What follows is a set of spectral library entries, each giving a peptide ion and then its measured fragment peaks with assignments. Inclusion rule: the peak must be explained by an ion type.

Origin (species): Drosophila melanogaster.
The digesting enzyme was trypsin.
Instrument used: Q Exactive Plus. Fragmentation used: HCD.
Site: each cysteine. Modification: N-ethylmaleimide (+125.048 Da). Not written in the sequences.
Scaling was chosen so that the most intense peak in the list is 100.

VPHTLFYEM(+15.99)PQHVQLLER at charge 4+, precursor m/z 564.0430
175.119 <25%> y(1)
226.119 <13%> internal-PQ
235.119 <22%> internal-PH
259.075 <8%> internal-EM(+15.99)-H2O
277.085 <12%> internal-EM(+15.99)
293.113 <9%> internal-YE
417.249 <11%> y(3)
447.762 <25%> y(7)^2+
499.265 <13%> internal-HTLF
502.786 <10%> y(8)-H2O^2+
503.280 <8%> y(8)-NH3^2+
530.334 <18%> y(4)
548.323 <12%> b(5)
560.318 <100%> y(9)^2+
596.320 <21%> internal-PHTLF
601.836 <17%> y(10)-CH4SO^2+
633.835 <40%> y(10)^2+
658.389 <29%> y(5)
666.358 <7%> y(11)-CH4SO^2+
677.378 <10%> b(6)-H2O
689.351 <17%> y(11)-H2O^2+
695.388 <32%> b(6)
698.356 <20%> y(11)^2+
747.889 <8%> y(12)-CH4SO^2+
757.463 <23%> y(6)
759.384 <10%> internal-PHTLFY
779.889 <13%> y(12)^2+
858.453 <12%> b(7)
894.516 <38%> y(7)
987.494 <14%> b(8)
1022.574 <8%> y(8)
1119.627 <19%> y(9)
Conf.: near certain